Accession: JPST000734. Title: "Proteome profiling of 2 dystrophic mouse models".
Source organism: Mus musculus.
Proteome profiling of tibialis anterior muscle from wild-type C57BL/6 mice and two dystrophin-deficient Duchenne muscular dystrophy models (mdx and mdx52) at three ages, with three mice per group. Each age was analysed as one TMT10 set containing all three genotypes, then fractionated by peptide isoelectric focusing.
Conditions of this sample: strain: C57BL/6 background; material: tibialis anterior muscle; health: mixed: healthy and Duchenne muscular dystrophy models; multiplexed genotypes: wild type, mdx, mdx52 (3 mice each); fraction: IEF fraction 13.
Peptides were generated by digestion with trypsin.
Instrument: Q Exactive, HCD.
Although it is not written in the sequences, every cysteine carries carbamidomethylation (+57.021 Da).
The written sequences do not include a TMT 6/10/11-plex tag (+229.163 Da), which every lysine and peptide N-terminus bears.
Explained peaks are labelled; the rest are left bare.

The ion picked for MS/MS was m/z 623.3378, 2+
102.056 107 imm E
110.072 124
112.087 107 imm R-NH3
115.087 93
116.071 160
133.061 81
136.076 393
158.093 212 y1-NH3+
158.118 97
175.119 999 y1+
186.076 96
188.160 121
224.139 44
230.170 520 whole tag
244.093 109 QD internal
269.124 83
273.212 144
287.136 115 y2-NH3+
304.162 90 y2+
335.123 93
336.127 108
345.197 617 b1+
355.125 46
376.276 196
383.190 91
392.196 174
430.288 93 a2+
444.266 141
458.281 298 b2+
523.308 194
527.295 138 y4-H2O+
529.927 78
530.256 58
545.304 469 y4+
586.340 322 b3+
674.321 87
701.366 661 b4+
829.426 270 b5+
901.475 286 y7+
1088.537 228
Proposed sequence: DIQDQLER
Confidence: 0.99
Modifications: only the fixed ones
Elemental formula: C49[13C]4H89N14[15N]O19
Explained intensity: 65%
Backbone bonds with an ion: 7 of 7
From protein: Cyclin-dependent kinase 14 (Cdk14, O35495)
Observed mass: 1244.661 Da